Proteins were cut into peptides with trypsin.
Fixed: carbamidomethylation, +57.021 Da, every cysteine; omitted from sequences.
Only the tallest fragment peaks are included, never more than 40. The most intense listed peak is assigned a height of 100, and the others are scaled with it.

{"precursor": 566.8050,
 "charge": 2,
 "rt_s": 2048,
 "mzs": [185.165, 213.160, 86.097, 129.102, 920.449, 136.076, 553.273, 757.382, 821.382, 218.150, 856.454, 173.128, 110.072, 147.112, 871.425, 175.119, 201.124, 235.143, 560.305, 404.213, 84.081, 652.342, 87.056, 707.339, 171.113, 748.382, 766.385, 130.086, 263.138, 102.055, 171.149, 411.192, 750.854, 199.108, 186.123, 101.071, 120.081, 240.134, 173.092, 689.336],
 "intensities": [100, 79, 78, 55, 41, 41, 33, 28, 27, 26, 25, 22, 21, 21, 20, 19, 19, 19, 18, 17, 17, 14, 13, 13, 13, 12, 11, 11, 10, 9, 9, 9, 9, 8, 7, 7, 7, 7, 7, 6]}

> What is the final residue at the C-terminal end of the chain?
Lysine, K.

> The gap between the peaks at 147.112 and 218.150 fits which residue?
They sit 71.038 apart, and that matches alanine (A) (residue mass 71.037).

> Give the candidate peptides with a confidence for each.
IVVNM[Oxidation]GVGEAK (confidence 99%)

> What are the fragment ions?
84.081  imm(K-17)
86.097  imm(L/I)
87.056  imm(N)
102.055  imm(E)
129.102  y1-18
130.086  y1-17
147.112  y1
185.165  a2
201.124  y2-17
213.160  b2
218.150  y2
404.213  y4
411.192  y8^2
560.305  y6
689.336  y7-18
707.339  y7
757.382  y8-64
821.382  y8
856.454  y9-64
920.449  y9

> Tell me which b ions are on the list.
b2.

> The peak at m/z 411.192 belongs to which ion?
What appears at m/z 411.192 is y8^2, namely the last 8 residues (NMGVGEAK), charge 2+.

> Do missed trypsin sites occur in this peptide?
Zero missed sites.

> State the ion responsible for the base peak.
m/z 185.165: a2, the first 2 residues (IV), charge 1+, minus CO.